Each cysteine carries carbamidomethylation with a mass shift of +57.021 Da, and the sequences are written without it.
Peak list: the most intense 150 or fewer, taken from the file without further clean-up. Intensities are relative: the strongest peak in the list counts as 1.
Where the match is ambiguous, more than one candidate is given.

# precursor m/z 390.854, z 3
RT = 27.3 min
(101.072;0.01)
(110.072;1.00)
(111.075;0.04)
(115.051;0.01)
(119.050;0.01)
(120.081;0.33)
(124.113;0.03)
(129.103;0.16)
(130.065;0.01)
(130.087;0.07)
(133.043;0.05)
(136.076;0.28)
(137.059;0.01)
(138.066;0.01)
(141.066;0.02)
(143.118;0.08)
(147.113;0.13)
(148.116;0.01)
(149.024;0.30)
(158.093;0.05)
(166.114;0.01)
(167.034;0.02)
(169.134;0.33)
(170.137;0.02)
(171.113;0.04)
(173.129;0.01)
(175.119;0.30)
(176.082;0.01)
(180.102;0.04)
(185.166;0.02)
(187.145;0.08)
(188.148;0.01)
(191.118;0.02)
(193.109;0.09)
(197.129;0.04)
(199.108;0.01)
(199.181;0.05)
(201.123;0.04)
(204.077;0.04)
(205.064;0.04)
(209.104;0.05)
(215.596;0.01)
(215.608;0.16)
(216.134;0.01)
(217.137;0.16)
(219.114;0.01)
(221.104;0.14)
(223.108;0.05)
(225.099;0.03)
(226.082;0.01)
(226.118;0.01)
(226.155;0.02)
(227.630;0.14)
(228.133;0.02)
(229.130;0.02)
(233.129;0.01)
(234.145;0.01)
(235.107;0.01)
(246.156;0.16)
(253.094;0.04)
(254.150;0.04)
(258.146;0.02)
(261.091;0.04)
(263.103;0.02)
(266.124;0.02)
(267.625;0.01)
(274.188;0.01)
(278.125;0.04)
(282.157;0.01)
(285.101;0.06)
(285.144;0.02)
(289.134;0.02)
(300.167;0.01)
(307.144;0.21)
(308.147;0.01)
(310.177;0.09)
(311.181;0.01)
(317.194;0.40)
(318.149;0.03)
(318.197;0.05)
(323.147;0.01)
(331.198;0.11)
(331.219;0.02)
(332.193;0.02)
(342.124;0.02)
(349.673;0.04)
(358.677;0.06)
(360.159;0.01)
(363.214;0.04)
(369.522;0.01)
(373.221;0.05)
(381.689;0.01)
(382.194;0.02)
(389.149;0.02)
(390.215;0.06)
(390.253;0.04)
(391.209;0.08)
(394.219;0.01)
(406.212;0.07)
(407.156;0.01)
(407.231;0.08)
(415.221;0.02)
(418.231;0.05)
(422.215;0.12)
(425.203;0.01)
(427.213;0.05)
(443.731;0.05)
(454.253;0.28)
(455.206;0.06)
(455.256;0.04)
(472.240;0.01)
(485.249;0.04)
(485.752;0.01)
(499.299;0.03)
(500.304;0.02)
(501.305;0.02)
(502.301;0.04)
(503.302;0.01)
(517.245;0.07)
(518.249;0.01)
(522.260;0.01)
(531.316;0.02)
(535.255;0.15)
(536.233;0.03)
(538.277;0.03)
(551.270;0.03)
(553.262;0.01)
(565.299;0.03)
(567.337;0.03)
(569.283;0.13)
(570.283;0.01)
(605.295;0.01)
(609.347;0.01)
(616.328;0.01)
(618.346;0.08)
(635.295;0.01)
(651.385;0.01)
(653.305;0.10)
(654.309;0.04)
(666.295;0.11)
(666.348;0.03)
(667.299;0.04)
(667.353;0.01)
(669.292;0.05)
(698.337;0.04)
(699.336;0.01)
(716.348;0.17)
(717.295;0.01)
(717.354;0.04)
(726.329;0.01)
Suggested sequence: HM[+15.9949]GLFDHAAR
Confidence: 99%
Theoretical neutral mass: 1169.5400 Da | Intensity explained: 51% | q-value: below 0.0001 | Species: Homo sapiens | Observed mass: 1169.540 Da | Order not shown by the fragments: none
Annotation: 110.072: imm. H, 317.194: y3, 120.081: imm. F, 175.119: y1, 454.253: y4, 716.348: y6, 246.156: y2, 221.104: b2-CH4SO, 227.630: y4++, 569.283: y5, 653.305: b6-CH4SO, 143.118: int. GL-CO, 391.209: b4-CH4SO, 517.245: y9++, 406.212: y7-H2O++, 455.206: b4, 358.677: y6++, 285.101: b2, 443.731: y8++, 158.093: y1-NH3, 318.197: y3 isotope, 209.104: int. HA, 427.213: a4, 205.064: int. M[+15.9949]G, 455.256: y4 isotope, 717.354: y6 isotope, 485.249: y9-CH4SO++, 278.125: b3-CH4SO, 349.673: y6-H2O++, 111.075: imm. H isotope, 171.113: int. GL, 253.094: int. DH, 698.337: y6-H2O, 654.309: b6-CH4SO isotope, 225.099: int. DH-CO, 538.277: b5-CH4SO, 551.270: y5-H2O, 318.149: int. M[+15.9949]GL, 415.221: y7++, 228.133: y4++ isotope, 342.124: b3, 229.130: y2-NH3, 263.103: int. FD, 285.144: y5++, 699.336: y6-H2O isotope, 369.522: precursor-CH4SO+++, 570.283: y5 isotope, 235.107: int. FD-CO, 485.752: y9-CH4SO++ isotope, 300.167: y3-NH3, 219.114: y4-NH3++

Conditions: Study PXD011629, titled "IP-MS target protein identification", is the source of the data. Proteolysis: trypsin. Fragmentation method: HCD.